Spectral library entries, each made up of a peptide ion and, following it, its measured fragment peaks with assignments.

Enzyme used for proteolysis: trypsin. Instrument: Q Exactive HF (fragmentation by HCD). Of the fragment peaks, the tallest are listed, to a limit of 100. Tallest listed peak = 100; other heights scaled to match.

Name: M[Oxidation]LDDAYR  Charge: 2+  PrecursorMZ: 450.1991
(115.831 2%)
(124.113 2%)
(130.032 3%)
(133.518 2%)
(140.070 12%)
(141.102 5%)
(158.092 4%) = y1-NH3
(169.134 74%)
(175.119 31%) = y1
(185.092 13%)
(197.129 20%) = b2-CH4SO
(203.102 10%)
(208.759 31%)
(213.087 5%)
(231.097 2%)
(233.132 81%) = a2
(261.126 10%) = b2
(286.151 3%)
(292.128 4%)
(302.095 18%)
(303.177 5%)
(312.153 3%) = b3-CH4SO
(321.157 3%) = y2-NH3
(335.205 60%)
(338.181 20%) = y2
(339.244 2%)
(376.722 2%)
(381.673 25%)
(409.220 44%) = y3
(416.258 3%)
(418.201 49%) = parent-CH4SO++
(441.687 4%) = parent-NH3++
(473.283 73%)
(524.247 40%) = y4
(572.352 25%)
(581.536 3%)
(639.274 100%) = y5
(649.255 4%)
(669.404 49%)
(752.356 24%) = y6
(753.349 3%)
(762.341 76%)
Confidence: very high, 99%

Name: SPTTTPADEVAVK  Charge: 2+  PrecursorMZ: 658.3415
(101.987 2%)
(103.399 2%)
(112.365 3%)
(129.102 17%) = y1-H2O
(130.086 6%) = y1-NH3
(136.076 5%)
(141.102 4%) = int. PA-CO
(147.113 14%) = y1
(157.097 28%) = a2
(169.097 4%) = int. PA
(171.114 5%) = int. VA
(173.092 6%)
(185.092 32%) = b2
(186.124 19%)
(187.271 2%)
(199.108 4%) = int. PT
(200.139 5%)
(201.086 3%)
(213.122 3%)
(214.118 3%)
(242.113 4%)
(246.181 11%) = y2
(250.119 4%)
(264.134 6%)
(268.129 14%) = b3-H2O
(282.143 4%) = int. PTT-H2O
(286.141 19%) = b3
(294.180 5%)
(300.154 13%) = int. PTT
(302.089 18%)
(317.216 5%) = y3
(351.166 13%)
(359.266 3%)
(369.176 17%) = b4-H2O
(385.240 4%)
(387.188 5%) = b4
(399.222 5%) = int. EVAV
(413.170 4%)
(413.238 18%)
(414.726 11%) = y8++
(416.283 3%) = y4
(425.576 3%)
(426.199 3%)
(434.198 3%)
(438.807 3%)
(452.212 16%)
(465.253 3%) = y9++
(470.223 26%) = b5-H2O
(488.237 6%) = b5
(512.310 4%)
(535.275 3%)
(545.331 5%) = y5
(548.285 11%)
(583.272 11%) = int. PADEVA
(614.826 10%) = y12++
(631.319 10%)
(633.336 6%)
(640.323 4%)
(682.341 6%)
(692.975 3%)
(726.424 4%)
(828.446 100%) = y8
(929.491 31%) = y9
(958.520 3%)
(1030.540 27%) = y10
(1131.585 21%) = y11
(1132.605 4%)
Confidence: very high, 99%

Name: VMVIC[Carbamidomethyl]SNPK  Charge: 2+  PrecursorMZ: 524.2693
(104.053 2%) = imm. M
(110.097 3%)
(133.044 2%) = imm. C(cam)
(147.112 2%) = y1
(155.118 70%)
(185.165 13%) = int. VI-CO
(203.099 2%)
(203.121 100%) = a2
(208.979 13%)
(209.003 7%)
(213.160 3%) = int. VI
(226.155 2%) = y2-H2O
(231.116 77%) = b2
(231.142 3%)
(238.118 2%)
(244.165 21%) = y2
(262.153 2%)
(274.120 2%) = int. IC[Carbamidomethyl]
(285.160 3%)
(302.078 6%)
(330.184 16%) = b3
(341.180 3%) = y3-NH3
(344.104 2%) = int. C[Carbamidomethyl]SN-H2O
(358.208 7%) = y3
(359.680 3%) = y6++
(362.112 6%) = int. C[Carbamidomethyl]SN
(373.191 3%) = int. VIC[Carbamidomethyl]
(409.218 2%) = y7++
(410.805 2%)
(428.216 2%) = y4-NH3
(445.241 9%) = y4
(475.193 2%)
(565.770 2%)
(588.248 2%) = y5-NH3
(605.272 50%) = y5
(718.356 61%) = y6
(759.403 3%)
(817.290 2%)
(817.424 81%) = y7
(819.424 2%)
(833.329 2%)
(948.458 17%) = y8
Confidence: very high, 99%